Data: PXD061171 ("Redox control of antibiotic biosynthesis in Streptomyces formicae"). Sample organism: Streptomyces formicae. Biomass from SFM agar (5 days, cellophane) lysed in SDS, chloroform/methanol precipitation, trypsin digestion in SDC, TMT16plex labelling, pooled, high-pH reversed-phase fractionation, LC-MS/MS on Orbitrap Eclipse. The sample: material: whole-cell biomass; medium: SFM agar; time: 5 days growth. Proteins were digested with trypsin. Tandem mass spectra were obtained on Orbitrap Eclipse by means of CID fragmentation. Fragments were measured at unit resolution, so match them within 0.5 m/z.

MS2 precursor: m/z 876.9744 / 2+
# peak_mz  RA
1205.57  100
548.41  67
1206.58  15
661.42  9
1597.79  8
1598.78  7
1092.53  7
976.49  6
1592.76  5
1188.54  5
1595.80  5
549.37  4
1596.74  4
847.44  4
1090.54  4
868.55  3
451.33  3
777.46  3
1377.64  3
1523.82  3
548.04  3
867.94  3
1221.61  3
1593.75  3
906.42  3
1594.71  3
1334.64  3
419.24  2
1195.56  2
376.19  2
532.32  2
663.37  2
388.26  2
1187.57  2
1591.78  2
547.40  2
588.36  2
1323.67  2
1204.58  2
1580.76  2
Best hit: [TMTpro]-NLEWENDPK[TMTpro]
Confidence in the match: 99%
Runners-up: -
Molecular formula: C66[13C]14H123N15[15N]4O24
Calculated mass: 1751.9339 Da
Share of listed intensity explained: 80%
Bond coverage: 8 of 8
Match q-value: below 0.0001
From protein: SPOR domain-containing protein (KY5_2265c, A0A291Q715)
Residues: 56-64
Species: Streptomyces formicae
Precursor neutral mass: 1751.934 Da
Order not fixed by the main ion series: none
Fragment ions:
m/z 451.33: y1
m/z 548.41: y2
m/z 663.37: y3
m/z 777.46: y4
m/z 906.42: y5
m/z 1092.53: y6
m/z 1221.61: y7
m/z 1334.64: y8
m/z 419.24: b1
m/z 532.32: b2
m/z 661.42: b3
m/z 847.44: b4
m/z 976.49: b5
m/z 1090.54: b6
m/z 1205.57: b7
m/z 1204.58: y7-NH3
m/z 1187.57: b7-H2O
m/z 1188.54: b7-NH3
m/z 867.94: prec-H2O++
m/z 549.37: y2 iso1
m/z 1206.58: b7 iso1